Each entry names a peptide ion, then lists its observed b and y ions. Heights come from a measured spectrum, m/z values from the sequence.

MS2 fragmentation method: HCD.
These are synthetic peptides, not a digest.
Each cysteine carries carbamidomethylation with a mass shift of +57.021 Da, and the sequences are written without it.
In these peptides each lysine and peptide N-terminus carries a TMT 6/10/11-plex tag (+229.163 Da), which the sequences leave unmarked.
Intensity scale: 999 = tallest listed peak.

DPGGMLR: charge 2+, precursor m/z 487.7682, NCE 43
630.339/999(y6+) 345.197/739(b1+) 175.119/629(y1+) 556.293/340(b4+) 687.333/160(b5+)
267.147/130(y5++) 288.203/40(y2+) 499.271/40(b3+) 533.286/40(y5+) 315.673/20(y6++)
476.265/20(y4+) 419.243/10(y3+) 442.250/10(b2+) 800.417/10(b6+)

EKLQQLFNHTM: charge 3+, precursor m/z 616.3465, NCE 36
730.437/999(b8++) 599.882/723(b6++) 543.340/620(b5++) 673.416/482(b7++) 479.310/207(b4++)
251.106/138(y2+) 150.058/103(y1+) 415.281/103(b3++) 388.165/69(y3+) 359.213/34(b1+)

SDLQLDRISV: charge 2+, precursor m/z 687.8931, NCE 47
432.229/999(b2+) 673.372/490(b4+) 545.313/470(b3+) 474.303/330(y4+) 901.483/180(b6+)
943.557/140(y8+) 205.118/130(y2+) 317.202/110(b1+) 529.296/90(b7++) 786.456/70(b5+)
118.086/40(y1+) 702.414/40(y6+) 529.796/30(y9++) 589.330/30(y5+) 830.473/30(y7+)
1058.584/30(y9+) 318.202/20(y3+)

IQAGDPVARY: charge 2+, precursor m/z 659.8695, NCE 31
605.341/999(y5+) 714.398/999(b5+) 976.485/100(y9+) 343.254/90(b1+) 569.333/60(b9++)
471.313/50(b2+) 910.520/50(b7+) 542.350/30(b3+) 848.426/30(y8+) 981.557/30(b8+)
777.389/20(y7+) 599.371/10(b4+) 811.451/10(b6+)

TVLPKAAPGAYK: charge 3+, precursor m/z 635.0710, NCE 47
430.286/999(b2+) 331.218/949(b1+) 764.450/769(y5+) 543.370/759(b3+) 376.276/380(y1+)
499.344/260(b5++) 539.339/230(y2+) 667.398/220(y4+) 835.488/160(y6+) 534.863/150(b6++)
680.921/140(y9++) 610.376/110(y3+) 570.381/100(b7++) 906.525/80(y7+) 682.937/40(b10++)
632.395/30(y8++) 647.418/30(b9++) 997.681/30(b5+) 640.423/20(b4+)

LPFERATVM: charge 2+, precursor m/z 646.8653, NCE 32
950.476/999(y8+) 343.254/549(b1+) 572.340/150(b8++) 716.418/100(b4+) 436.763/90(b5++)
577.313/80(y5+) 522.806/70(b7++) 587.375/70(b3+) 150.058/40(y1+) 853.424/40(y7+)
249.127/30(y2+) 472.282/20(b6++) 475.742/20(y8++) 706.355/20(y6+)